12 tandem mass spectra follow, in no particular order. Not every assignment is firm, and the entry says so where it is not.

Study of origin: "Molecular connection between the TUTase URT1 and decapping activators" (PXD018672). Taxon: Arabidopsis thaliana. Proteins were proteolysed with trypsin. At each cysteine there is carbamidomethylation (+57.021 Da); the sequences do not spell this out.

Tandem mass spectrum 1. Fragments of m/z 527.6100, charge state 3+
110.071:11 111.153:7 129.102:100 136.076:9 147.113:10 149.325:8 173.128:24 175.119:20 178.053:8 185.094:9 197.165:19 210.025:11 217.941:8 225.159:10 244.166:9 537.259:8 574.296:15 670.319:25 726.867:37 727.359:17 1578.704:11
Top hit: no confident match

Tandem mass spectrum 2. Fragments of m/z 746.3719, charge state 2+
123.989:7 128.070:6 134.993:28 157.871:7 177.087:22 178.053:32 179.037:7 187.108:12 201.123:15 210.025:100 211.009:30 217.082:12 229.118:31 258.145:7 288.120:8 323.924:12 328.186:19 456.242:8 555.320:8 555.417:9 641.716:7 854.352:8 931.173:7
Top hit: unknown

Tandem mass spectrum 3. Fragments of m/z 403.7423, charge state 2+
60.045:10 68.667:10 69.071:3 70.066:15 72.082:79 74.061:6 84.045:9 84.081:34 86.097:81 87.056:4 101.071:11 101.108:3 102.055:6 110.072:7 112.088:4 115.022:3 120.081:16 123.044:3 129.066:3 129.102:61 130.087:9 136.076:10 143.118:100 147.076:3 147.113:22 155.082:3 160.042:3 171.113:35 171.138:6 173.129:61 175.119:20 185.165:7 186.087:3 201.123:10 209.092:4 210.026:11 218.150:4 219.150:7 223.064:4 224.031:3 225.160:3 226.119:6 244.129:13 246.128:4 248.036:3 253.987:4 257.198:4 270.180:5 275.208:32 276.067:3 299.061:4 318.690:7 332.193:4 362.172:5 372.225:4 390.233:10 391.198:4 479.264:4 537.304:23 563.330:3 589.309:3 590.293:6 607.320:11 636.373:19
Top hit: GLVFDKK
Posterior probability: 75%
Other contenders: something unlisted, probability 25%
Peak identities:
60.045 10 ?
68.667 10 ?
69.071 3 ?
70.066 15 ?
72.082 79 imm. V
74.061 6 ?
84.045 9 ?
84.081 34 imm. K-NH3
86.097 81 imm. L/I
87.056 4 ?
101.071 11 ?
101.108 3 imm. K
102.055 6 ?
110.072 7 ?
112.088 4 ?
115.022 3 ?
120.081 16 imm. F
123.044 3 ?
129.066 3 ?
129.102 61 y(1)-H2O
130.087 9 y(1)-NH3
136.076 10 ?
143.118 100 a(2)
147.076 3 ?
147.113 22 y(1)
155.082 3 ?
160.042 3 ?
171.113 35 b(2)
171.138 6 ?
173.129 61 ?
175.119 20 ?
185.165 7 ?
186.087 3 ?
201.123 10 ?
209.092 4 ?
210.026 11 ?
218.150 4 ?
219.150 7 ?
223.064 4 ?
224.031 3 ?
225.160 3 ?
226.119 6 ?
244.129 13 int DK
246.128 4 ?
248.036 3 ?
253.987 4 ?
257.198 4 y(2)-H2O
270.180 5 b(3)
275.208 32 y(2)
276.067 3 ?
299.061 4 ?
318.690 7 y(5)²⁺
332.193 4 ?
362.172 5 int VFD
372.225 4 y(3)-H2O
390.233 10 y(3)
391.198 4 int FDK
479.264 4 ?
537.304 23 y(4)
563.330 3 ?
589.309 3 ?
590.293 6 ?
607.320 11 ?
636.373 19 y(5)

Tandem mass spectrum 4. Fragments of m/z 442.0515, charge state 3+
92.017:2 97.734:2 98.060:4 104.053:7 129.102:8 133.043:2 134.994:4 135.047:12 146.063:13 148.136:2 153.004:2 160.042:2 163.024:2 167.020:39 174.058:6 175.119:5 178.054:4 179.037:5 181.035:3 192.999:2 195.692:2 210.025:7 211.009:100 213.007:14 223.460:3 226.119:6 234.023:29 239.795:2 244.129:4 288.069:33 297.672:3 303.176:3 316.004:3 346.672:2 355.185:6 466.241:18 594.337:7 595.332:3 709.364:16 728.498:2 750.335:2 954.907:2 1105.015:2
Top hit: not identified

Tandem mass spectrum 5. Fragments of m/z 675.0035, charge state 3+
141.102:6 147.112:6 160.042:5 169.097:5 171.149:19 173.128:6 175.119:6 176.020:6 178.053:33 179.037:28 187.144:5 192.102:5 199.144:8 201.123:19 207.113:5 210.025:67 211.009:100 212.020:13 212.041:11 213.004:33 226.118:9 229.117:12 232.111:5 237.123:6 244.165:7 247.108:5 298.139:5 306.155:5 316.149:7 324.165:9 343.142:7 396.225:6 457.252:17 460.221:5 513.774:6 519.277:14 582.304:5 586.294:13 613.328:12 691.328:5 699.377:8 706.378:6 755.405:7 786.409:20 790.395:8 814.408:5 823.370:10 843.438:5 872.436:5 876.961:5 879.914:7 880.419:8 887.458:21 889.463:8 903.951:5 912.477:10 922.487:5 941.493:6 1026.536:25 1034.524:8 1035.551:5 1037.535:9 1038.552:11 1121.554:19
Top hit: unknown

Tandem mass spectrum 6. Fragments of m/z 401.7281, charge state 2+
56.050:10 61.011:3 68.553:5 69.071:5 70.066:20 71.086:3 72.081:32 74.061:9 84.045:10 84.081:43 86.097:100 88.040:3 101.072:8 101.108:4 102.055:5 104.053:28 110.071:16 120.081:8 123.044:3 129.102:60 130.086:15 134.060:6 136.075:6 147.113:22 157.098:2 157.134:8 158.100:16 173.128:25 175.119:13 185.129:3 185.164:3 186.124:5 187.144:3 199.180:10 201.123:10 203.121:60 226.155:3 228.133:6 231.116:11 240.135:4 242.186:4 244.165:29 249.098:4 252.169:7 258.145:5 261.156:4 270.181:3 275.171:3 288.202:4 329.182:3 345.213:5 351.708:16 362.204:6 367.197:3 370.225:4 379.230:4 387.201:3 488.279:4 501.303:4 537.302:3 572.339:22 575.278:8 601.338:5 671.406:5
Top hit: MVAGVTPK
Posterior probability: 90%
Elemental formula: C35H63N9O10S
Calculated monoisotopic mass: 801.4419 Da
Mass error: -0.3 ppm
Bond coverage: 6 of 7
Peak identities:
56.050 10 ?
61.011 3 ?
68.553 5 ?
69.071 5 ?
70.066 20 imm. P
71.086 3 ?
72.081 32 imm. V
74.061 9 imm. T
84.045 10 ?
84.081 43 imm. K-NH3
86.097 100 ?
88.040 3 ?
101.072 8 ?
101.108 4 imm. K
102.055 5 ?
104.053 28 imm. M
110.071 16 ?
120.081 8 ?
123.044 3 ?
129.102 60 y(1)-H2O
130.086 15 y(1)-NH3
134.060 6 ?
136.075 6 ?
147.113 22 y(1)
157.098 2 ?
157.134 8 ?
158.100 16 ?
173.128 25 ?
175.119 13 ?
185.129 3 ?
185.164 3 ?
186.124 5 ?
187.144 3 ?
199.180 10 ?
201.123 10 ?
203.121 60 a(2)
226.155 3 y(2)-H2O
228.133 6 int VAG
231.116 11 b(2)
240.135 4 int GVT-H2O
242.186 4 ?
244.165 29 y(2)
249.098 4 ?
252.169 7 ?
258.145 5 int GVT
261.156 4 ?
270.181 3 ?
275.171 3 ?
288.202 4 ?
329.182 3 int AGVT
345.213 5 y(3)
351.708 16 ?
362.204 6 ?
367.197 3 ?
370.225 4 ?
379.230 4 ?
387.201 3 ?
488.279 4 ?
501.303 4 y(5)
537.302 3 ?
572.339 22 y(6)
575.278 8 ?
601.338 5 ?
671.406 5 y(7)

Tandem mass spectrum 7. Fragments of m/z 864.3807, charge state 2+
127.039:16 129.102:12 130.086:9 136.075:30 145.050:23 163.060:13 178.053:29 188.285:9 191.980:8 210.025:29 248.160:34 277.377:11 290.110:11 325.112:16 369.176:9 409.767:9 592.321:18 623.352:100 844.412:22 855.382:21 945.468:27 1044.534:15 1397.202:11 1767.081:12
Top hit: not identified

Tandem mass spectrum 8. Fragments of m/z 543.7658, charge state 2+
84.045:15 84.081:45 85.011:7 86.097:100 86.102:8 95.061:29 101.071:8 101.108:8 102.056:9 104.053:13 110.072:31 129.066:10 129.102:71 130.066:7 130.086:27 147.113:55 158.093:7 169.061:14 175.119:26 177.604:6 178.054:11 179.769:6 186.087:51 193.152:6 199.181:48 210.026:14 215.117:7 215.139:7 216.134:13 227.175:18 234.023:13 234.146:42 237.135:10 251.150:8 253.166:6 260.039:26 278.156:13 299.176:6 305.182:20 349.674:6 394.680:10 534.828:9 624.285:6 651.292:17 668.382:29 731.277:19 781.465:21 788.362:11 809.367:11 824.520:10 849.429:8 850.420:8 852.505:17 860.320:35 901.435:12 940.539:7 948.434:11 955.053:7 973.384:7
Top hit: GQLHNMQMK
Posterior probability: 55%
Other contenders: something unlisted, probability 45%
Peak identities:
84.045 15 imm. Q-NH3
84.081 45 imm. K-NH3
85.011 7 ?
86.097 100 imm. L/I
86.102 8 ?
95.061 29 ?
101.071 8 imm. Q
101.108 8 imm. K
102.056 9 ?
104.053 13 imm. M
110.072 31 imm. H
129.066 10 ?
129.102 71 y(1)-H2O
130.066 7 ?
130.086 27 y(1)-NH3
147.113 55 y(1)
158.093 7 a(2)
169.061 14 b(2)-NH3
175.119 26 ?
177.604 6 ?
178.054 11 ?
179.769 6 ?
186.087 51 b(2)
193.152 6 ?
199.181 48 ?
210.026 14 ?
215.117 7 ?
215.139 7 ?
216.134 13 ?
227.175 18 ?
234.023 13 ?
234.146 42 ?
237.135 10 ?
251.150 8 ?
253.166 6 ?
260.039 26 ?
278.156 13 y(2)
299.176 6 b(3)
305.182 20 ?
349.674 6 ?
394.680 10 y(6)²⁺
534.828 9 ?
624.285 6 ?
651.292 17 y(5)
668.382 29 ?
731.277 19 ?
781.465 21 ?
788.362 11 y(6)
809.367 11 b(7)
824.520 10 ?
849.429 8 ?
850.420 8 ?
852.505 17 ?
860.320 35 ?
901.435 12 y(7)
940.539 7 ?
948.434 11 ?
955.053 7 ?
973.384 7 ?

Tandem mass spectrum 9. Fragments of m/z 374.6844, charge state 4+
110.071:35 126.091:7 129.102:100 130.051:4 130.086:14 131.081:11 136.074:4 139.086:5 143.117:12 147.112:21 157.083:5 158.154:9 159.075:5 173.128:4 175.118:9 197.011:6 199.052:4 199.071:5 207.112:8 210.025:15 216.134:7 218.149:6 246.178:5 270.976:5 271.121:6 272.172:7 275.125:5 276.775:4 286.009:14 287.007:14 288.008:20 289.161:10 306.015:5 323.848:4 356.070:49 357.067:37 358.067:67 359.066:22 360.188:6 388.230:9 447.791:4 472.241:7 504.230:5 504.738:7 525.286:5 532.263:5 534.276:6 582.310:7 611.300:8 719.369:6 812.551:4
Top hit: SKPSS(ph)PIHGHVGGR
Posterior probability: 75%
Other contenders: SKPS(ph)SPIHGHVGGR, probability 15%
These differ only in where the modification sits.
Peak identities for the leading candidate:
110.071 35 imm. H
126.091 7 ?
129.102 100 ?
130.051 4 ?
130.086 14 ?
131.081 11 ?
136.074 4 ?
139.086 5 ?
143.117 12 ?
147.112 21 ?
157.083 5 ?
158.154 9 ?
159.075 5 ?
173.128 4 ?
175.118 9 y(1)
197.011 6 ?
199.052 4 ?
199.071 5 ?
207.112 8 ?
210.025 15 ?
216.134 7 b(2)
218.149 6 ?
246.178 5 ?
270.976 5 ?
271.121 6 ?
272.172 7 ?
275.125 5 ?
276.775 4 ?
286.009 14 ?
287.007 14 ?
288.008 20 ?
289.161 10 y(3)
306.015 5 ?
323.848 4 ?
356.070 49 ?
357.067 37 ?
358.067 67 ?
359.066 22 ?
360.188 6 y(7)²⁺
388.230 9 y(4)
447.791 4 ?
472.241 7 ?
504.230 5 ?
504.738 7 ?
525.286 5 y(5)
532.263 5 ?
534.276 6 ?
582.310 7 y(6)
611.300 8 ?
719.369 6 y(7)
812.551 4 ?

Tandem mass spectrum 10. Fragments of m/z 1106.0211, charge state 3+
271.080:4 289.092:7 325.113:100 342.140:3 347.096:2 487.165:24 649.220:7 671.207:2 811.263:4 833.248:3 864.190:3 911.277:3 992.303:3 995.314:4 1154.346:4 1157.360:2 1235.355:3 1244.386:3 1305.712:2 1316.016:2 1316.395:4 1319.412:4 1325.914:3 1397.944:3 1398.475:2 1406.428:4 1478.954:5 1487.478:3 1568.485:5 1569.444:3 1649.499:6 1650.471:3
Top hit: unassigned

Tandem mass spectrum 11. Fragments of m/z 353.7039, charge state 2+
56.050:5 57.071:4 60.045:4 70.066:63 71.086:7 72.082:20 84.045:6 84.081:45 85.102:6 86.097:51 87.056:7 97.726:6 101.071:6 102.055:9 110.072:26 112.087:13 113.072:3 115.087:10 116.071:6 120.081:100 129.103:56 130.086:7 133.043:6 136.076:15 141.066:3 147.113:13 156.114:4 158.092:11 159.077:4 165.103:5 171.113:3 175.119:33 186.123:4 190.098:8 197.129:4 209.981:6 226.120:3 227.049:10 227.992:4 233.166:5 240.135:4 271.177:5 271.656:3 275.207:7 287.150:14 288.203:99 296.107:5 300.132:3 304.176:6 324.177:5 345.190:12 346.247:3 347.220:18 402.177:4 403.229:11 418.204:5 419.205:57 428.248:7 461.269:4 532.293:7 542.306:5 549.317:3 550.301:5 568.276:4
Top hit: RFAGGAK
Posterior probability: 35%
Other contenders: something unlisted, probability 65%
Peak identities:
56.050 5 ?
57.071 4 ?
60.045 4 ?
70.066 63 ?
71.086 7 ?
72.082 20 ?
84.045 6 ?
84.081 45 imm. K-NH3
85.102 6 ?
86.097 51 ?
87.056 7 ?
97.726 6 ?
101.071 6 ?
102.055 9 ?
110.072 26 ?
112.087 13 imm. R-NH3
113.072 3 ?
115.087 10 ?
116.071 6 ?
120.081 100 imm. F
129.103 56 y(1)-H2O
130.086 7 y(1)-NH3
133.043 6 ?
136.076 15 ?
141.066 3 ?
147.113 13 y(1)
156.114 4 ?
158.092 11 ?
159.077 4 ?
165.103 5 ?
171.113 3 ?
175.119 33 ?
186.123 4 ?
190.098 8 ?
197.129 4 ?
209.981 6 ?
226.120 3 ?
227.049 10 ?
227.992 4 ?
233.166 5 ?
240.135 4 ?
271.177 5 ?
271.656 3 ?
275.207 7 ?
287.150 14 b(2)-NH3
288.203 99 ?
296.107 5 ?
300.132 3 ?
304.176 6 b(2)
324.177 5 ?
345.190 12 prec-NH3²⁺
346.247 3 ?
347.220 18 a(3)
402.177 4 ?
403.229 11 y(5)
418.204 5 ?
419.205 57 ?
428.248 7 ?
461.269 4 ?
532.293 7 ?
542.306 5 ?
549.317 3 ?
550.301 5 y(6)
568.276 4 ?

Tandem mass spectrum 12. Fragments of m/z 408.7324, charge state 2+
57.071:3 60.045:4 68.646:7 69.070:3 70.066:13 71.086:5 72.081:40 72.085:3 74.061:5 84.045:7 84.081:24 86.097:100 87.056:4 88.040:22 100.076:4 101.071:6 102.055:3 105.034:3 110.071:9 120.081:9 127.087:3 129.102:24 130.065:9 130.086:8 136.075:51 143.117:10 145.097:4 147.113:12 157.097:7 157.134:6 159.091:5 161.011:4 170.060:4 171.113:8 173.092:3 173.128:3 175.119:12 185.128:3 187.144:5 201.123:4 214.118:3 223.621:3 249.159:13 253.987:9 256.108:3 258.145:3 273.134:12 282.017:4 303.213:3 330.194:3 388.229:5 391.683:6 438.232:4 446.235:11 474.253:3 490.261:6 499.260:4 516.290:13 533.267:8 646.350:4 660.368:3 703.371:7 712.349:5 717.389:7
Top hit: VGGIEVSR
Posterior probability: 55%
Other contenders: IGLSPSSR, probability 20%; something unlisted, probability 25%
More than one peptide fits the precursor and some of the fragments.
Peak identities for the leading candidate:
57.071 3 ?
60.045 4 imm. S
68.646 7 ?
69.070 3 ?
70.066 13 ?
71.086 5 ?
72.081 40 imm. V
72.085 3 ?
74.061 5 ?
84.045 7 imm. E-H2O
84.081 24 ?
86.097 100 imm. L/I
87.056 4 ?
88.040 22 ?
100.076 4 ?
101.071 6 ?
102.055 3 imm. E
105.034 3 ?
110.071 9 ?
120.081 9 ?
127.087 3 ?
129.102 24 a(2)
130.065 9 ?
130.086 8 ?
136.075 51 ?
143.117 10 ?
145.097 4 ?
147.113 12 ?
157.097 7 b(2)
157.134 6 ?
159.091 5 ?
161.011 4 ?
170.060 4 ?
171.113 8 ?
173.092 3 ?
173.128 3 ?
175.119 12 y(1)
185.128 3 ?
187.144 5 ?
201.123 4 ?
214.118 3 b(3)
223.621 3 ?
249.159 13 ?
253.987 9 ?
256.108 3 ?
258.145 3 ?
273.134 12 ?
282.017 4 ?
303.213 3 ?
330.194 3 ?
388.229 5 ?
391.683 6 ?
438.232 4 b(5)-H2O
446.235 11 ?
474.253 3 ?
490.261 6 y(4)
499.260 4 ?
516.290 13 ?
533.267 8 ?
646.350 4 ?
660.368 3 y(6)
703.371 7 ?
712.349 5 ?
717.389 7 y(7)